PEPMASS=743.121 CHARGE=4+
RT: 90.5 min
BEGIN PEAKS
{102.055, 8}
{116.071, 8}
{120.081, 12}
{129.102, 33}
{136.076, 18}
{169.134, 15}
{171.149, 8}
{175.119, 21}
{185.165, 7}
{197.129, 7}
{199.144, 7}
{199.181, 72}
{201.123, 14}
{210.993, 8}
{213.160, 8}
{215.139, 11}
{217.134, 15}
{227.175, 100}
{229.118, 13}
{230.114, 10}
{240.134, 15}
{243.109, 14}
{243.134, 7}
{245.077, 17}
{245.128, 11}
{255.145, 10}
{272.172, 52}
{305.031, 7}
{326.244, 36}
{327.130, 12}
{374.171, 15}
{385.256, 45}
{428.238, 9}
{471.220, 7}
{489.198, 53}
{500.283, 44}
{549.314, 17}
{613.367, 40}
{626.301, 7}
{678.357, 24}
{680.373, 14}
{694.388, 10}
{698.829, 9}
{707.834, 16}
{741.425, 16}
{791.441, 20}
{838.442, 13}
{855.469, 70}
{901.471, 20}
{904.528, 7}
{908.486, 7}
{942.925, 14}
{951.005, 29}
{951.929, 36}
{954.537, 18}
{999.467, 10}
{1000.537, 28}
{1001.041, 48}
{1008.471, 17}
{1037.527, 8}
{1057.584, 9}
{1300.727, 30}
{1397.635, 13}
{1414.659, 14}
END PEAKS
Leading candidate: QTNLSALEHQEYPFEDLVNQLDLPR (very strong)
Modified residues: none | Formula: C131H201N35O44 | Intensity explained: 55% | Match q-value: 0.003 | From protein: Surfactin synthase subunit 2 (srfAB, Q04747) | Stretches of unproven order: Q1-T2, N3-E11, P13-D16
Interpreted peaks: 102.055 = imm E, 120.081 = imm F, 136.076 = imm Y, 175.119 = y1, 185.165 = internal LV-CO, 201.123 = internal LS, 213.160 = internal LV, 215.139 = internal LE-CO, 217.134 = internal PF-CO, 229.118 = internal DL, 230.114 = b2, 243.109 = internal NQ, 243.134 = internal LE, 245.077 = internal ED, 245.128 = internal PF, 255.145 = y2-NH3, 272.172 = y2, 327.130 = b3-NH3, 374.171 = internal PFE, 385.256 = y3, 428.238 = y7++, 471.220 = internal NQLD, 489.198 = internal PFED, 500.283 = y4, 613.367 = y5, 626.301 = b11++, 698.829 = b12-H2O++, 707.834 = b12++, 741.425 = y6, 838.442 = y7-NH3, 855.469 = y7, 942.925 = b16-H2O++, 951.929 = b16++, 954.537 = y8, 999.467 = b17-H2O++, 1008.471 = b17++, 1397.635 = b12-NH3, 1414.659 = b12

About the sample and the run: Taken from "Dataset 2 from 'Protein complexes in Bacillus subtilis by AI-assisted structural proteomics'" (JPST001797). The specimen is from Bacillus subtilis subsp. subtilis str. 168. enzyme=trypsin. The experiment used Q Exactive HF as its mass spectrometer.